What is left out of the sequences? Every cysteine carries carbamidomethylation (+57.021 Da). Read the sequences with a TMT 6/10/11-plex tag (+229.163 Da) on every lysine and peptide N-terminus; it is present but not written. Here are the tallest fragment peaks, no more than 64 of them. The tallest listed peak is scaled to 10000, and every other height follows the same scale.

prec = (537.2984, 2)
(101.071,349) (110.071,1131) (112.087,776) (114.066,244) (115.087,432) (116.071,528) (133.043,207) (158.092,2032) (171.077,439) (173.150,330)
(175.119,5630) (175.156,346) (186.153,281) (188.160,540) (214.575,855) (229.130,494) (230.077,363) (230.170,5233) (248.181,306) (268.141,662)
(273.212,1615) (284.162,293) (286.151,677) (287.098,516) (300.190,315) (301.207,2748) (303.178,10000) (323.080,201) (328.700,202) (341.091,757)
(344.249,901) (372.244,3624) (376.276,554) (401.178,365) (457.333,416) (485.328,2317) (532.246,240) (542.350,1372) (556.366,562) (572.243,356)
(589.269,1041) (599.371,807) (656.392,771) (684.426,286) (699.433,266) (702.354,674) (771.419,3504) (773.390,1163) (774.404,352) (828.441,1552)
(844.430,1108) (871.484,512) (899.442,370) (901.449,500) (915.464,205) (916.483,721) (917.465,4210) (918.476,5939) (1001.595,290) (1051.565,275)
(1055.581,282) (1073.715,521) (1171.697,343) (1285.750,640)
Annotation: 175.119 -> y1 +R, 303.178 -> y3 +GA, 532.246 -> y6 +GGD, 589.269 -> y7 +G, 702.354 -> y8 +L, 773.390 -> y9 +A, 301.207 -> b1 +A, 372.244 -> b2 +A, 485.328 -> b3 +L, 542.350 -> b4 +G, 599.371 -> b5 +G, 656.392 -> b6 +G, 771.419 -> b7 +D, 828.441 -> b8 +G, 158.092 -> y1-NH3, 229.130 -> y2-NH3, 286.151 -> y3-NH3, 401.178 -> y4-NH3, 572.243 -> y7-NH3, 273.212 -> a1, 344.249 -> a2, 457.333 -> a3, 230.077 -> int(GGD), 287.098 -> int(GGGD), 112.087 -> imm(R-NH3), 230.170 -> intact tag
Match: AALGGGDGAR
Chance of being right: 99%
Formula: C41[13C]4H77N14[15N]O15
Mass error: -0.5 ppm
Share of listed intensity explained: 65%
Bonds covered: 9 of 9
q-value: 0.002
Order not shown by the fragments: none

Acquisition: Sample organism: Homo sapiens. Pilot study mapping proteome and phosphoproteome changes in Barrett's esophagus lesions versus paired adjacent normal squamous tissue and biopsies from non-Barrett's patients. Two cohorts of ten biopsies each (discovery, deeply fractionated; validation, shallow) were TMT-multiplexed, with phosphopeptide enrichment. Recorded for this sample: material: esophageal biopsy; multiplexed: Barrett's esophagus, paired adjacent normal and non-Barrett's control biopsies. Digestion was done with trypsin. Acquisition instrument: Q Exactive HF-X. The peak lists were processed by MaxQuant, which moves fragments of known charge to their 1+ m/z.